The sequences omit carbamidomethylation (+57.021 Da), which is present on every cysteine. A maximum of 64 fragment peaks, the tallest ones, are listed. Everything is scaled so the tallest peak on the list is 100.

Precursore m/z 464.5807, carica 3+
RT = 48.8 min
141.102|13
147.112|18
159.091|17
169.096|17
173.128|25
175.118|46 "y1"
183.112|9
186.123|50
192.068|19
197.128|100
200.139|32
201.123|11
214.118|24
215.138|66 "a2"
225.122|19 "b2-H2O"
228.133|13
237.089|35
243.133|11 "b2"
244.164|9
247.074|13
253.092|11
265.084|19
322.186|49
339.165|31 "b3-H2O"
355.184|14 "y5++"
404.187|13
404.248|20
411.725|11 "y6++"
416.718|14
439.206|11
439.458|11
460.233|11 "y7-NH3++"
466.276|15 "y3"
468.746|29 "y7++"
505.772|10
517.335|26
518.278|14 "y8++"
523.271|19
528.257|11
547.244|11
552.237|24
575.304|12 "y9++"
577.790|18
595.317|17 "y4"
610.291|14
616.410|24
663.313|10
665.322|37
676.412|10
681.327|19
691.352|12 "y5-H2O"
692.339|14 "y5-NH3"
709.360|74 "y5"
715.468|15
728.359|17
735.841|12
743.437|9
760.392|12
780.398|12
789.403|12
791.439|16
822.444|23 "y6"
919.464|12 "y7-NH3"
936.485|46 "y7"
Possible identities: {"EINVNINEYKR": "99%"}
Modifications: none
Formula: C60H98N18O20
Theoretical neutral mass: 1390.7205 Da
Protein: Dynamin-binding protein (DNMBP, Q6XZF7)
Position in protein: 959-969
Organism: Homo sapiens
Observed mass: 1390.720 Da

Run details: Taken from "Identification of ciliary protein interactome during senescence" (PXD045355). The sample was sourced from Homo sapiens. Sample details: strain: RPTEC/TERT1; material: renal proximal tubular epithelial cells; genotype: APEX2 only; extract: streptavidin enrichment of biotinylated proteins. The digesting enzyme was trypsin. Instrument for these spectra: Q Exactive.